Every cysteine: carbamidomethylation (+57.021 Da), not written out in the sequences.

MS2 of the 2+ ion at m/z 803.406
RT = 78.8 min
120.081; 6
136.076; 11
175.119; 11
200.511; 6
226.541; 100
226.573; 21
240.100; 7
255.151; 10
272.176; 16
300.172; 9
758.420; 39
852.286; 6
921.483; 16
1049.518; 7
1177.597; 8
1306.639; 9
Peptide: WLEQQYPPLFER (0.90)
Modified residues: none | Formula: C77H108N18O20 | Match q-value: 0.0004 | From protein: Alpha-mannosidase (FOMPIDRAFT_129991, S8DQ91) | Residues: 347-358
Peak identities: imm. F at 120.081; imm. Y at 136.076; y(1) at 175.119; a(2) at 272.176; b(2) at 300.172; y(6) at 758.420; y(7) at 921.483; y(9) at 1177.597; y(10) at 1306.639

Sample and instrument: Sampled organism(s): Fomitopsis pinicola. Digestion: trypsin. Measured on Orbitrap Exploris 480.